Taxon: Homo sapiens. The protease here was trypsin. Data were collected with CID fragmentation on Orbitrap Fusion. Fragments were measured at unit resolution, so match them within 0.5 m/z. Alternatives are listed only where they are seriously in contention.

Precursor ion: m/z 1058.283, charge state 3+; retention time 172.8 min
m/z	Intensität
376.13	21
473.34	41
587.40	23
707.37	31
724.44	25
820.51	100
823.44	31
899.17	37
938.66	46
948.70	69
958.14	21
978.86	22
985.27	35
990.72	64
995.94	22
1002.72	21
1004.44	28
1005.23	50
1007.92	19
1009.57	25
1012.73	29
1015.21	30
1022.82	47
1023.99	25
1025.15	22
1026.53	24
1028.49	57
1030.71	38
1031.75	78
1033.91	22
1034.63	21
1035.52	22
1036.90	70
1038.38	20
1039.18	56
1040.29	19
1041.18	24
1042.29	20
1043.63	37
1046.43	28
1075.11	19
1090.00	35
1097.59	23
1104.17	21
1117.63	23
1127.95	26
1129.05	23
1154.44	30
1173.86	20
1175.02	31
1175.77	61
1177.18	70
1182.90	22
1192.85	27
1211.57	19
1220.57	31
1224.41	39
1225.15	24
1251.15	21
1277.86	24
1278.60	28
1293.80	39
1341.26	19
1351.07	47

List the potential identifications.
(+229.16)-GYGTVIPPQASLVFHVLLIDVHNPK(+229.16) (prob. 99%)

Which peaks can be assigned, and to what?
b(6)	820.51
y(19)++	1177.18
b(16)++	948.70
b(20)++	1175.77
b(17)++	1005.23
b(23)++	1351.07
y(6)	938.66
y(2)	473.34
b(22)++	1293.80
b(15)++	899.17
y(5)	823.44
b(5) or b(12)++	707.37
y(4)	724.44
y(9)	1277.86
y(3)	587.40
y(7)-NH3	1034.63

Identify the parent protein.
Peptidyl-prolyl cis-trans isomerase FKBP10 (FKBP10, Q96AY3), residues 241 to 265.

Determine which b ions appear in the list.
b6, b15, b16, b17, b20, b22 and b23.

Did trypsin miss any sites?
None were missed.

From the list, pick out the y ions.
y2, y3, y4, y5, y6, y9 and y19.